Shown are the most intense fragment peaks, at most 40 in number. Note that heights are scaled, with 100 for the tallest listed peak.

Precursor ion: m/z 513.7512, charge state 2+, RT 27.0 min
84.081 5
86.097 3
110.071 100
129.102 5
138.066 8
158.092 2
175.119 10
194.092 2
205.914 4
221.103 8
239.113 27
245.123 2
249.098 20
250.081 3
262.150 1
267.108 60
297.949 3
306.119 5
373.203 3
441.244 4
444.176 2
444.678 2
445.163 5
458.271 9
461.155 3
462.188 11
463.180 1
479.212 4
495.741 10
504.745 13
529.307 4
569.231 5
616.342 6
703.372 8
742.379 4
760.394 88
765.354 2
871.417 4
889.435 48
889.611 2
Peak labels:
* 110.071 = immonium H
* 158.092 = y1-NH3
* 175.119 = y1
* 239.113 = a2
* 245.123 = y2-NH3
* 249.098 = b2-H2O
* 262.150 = y2
* 267.108 = b2
* 306.119 = b3-H2O
* 441.244 = y4-NH3
* 458.271 = y4
* 504.745 = prec-H2O++
* 529.307 = y5
* 569.231 = b6
* 616.342 = y6
* 703.372 = y7
* 742.379 = y8-H2O
* 760.394 = y8
* 765.354 = b8
* 871.417 = y9-H2O
* 889.435 = y9
Leading candidate: HEGSSAPVSR (confidence 99%)
Elemental formula: C41H67N15O16; Theoretical neutral mass: 1025.4890 Da; Precursor mass error: -1.1 ppm; Protein match: Laminin subunit alpha-3 (Lama3, Q61789); Protein positions: 1591-1600; Measured neutral mass: 1025.488 Da; Stretches of unproven order: P7-V8

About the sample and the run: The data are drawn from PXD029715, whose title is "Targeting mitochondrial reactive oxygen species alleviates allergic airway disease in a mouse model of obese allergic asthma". The study covers Bos taurus and Mus musculus. Sample conditions: material: lung tissue; extract: DCP-Bio1 pull-down of cysteine-sulfenylated proteins. The protein sample was treated with trypsin for digestion. The peptides were measured on Q Exactive Plus.